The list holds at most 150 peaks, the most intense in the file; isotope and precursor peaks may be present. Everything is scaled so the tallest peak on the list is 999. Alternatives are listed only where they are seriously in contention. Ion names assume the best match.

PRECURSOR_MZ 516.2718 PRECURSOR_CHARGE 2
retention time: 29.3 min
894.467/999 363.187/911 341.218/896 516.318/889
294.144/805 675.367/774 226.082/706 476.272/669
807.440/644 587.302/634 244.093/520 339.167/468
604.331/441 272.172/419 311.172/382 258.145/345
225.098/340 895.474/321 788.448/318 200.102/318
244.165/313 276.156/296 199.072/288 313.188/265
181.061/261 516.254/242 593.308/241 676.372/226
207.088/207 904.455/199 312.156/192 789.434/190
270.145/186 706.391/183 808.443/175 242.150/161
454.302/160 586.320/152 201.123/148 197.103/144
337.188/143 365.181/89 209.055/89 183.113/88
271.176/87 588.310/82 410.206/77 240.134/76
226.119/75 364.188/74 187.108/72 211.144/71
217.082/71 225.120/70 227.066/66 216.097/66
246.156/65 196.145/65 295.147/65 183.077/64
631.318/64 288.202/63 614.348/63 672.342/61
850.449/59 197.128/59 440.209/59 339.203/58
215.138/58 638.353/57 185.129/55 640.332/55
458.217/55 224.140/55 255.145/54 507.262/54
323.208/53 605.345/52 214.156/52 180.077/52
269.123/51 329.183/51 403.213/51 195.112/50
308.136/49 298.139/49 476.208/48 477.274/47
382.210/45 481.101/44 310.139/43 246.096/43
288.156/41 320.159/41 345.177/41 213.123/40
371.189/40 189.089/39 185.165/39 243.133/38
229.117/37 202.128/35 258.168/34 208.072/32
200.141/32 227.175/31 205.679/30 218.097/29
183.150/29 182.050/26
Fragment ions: a(2) = 216.10 | b(2)-H2O = 226.08 | b(2)-NH3 = 227.07 | b(2) = 244.09 | y(2)-H2O = 258.15 | y(2) = 276.16 | LAQ internal = 313.19 | a(3) = 329.18 | b(3)-H2O = 339.17 | y(3)-H2O = 345.18 | y(3) = 363.19 | y(3) M+1 = 364.19 | b(4)-H2O = 410.21 | y(4) = 476.27 | y(4) M+1 = 477.27 | p-H2O²⁺ = 507.26 | y(5)-H2O = 586.32 | y(5)-NH3 = 587.30 | y(5)-NH3 M+1 = 588.31 | y(5) = 604.33 | y(6) = 675.37 | y(6) M+1 = 676.37 | y(7) = 788.45
What it could be:
  ENLAQLSEK, probability 99%
Modifications: none; Chemical formula: C43H74N12O17; Matched intensity: 37%; Bond coverage: 6 of 8; Organism: Leishmania mexicana; Observed mass: 1030.529 Da; Residues whose order the peaks leave open: E1-N2, E8-K9

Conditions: Sample from Leishmania mexicana MHOM/GT/2001/U1103. Recorded for this sample: strain: MHOM/GT/2001/U1103 Cas9 T7; material: flagellar skeletons (axonemes) of promastigotes; genotype: parental (Cas9 T7); extract: detergent- and salt-insoluble flagellar skeleton fraction. The peptides result from digestion with trypsin. Acquisition: HCD on Q Exactive.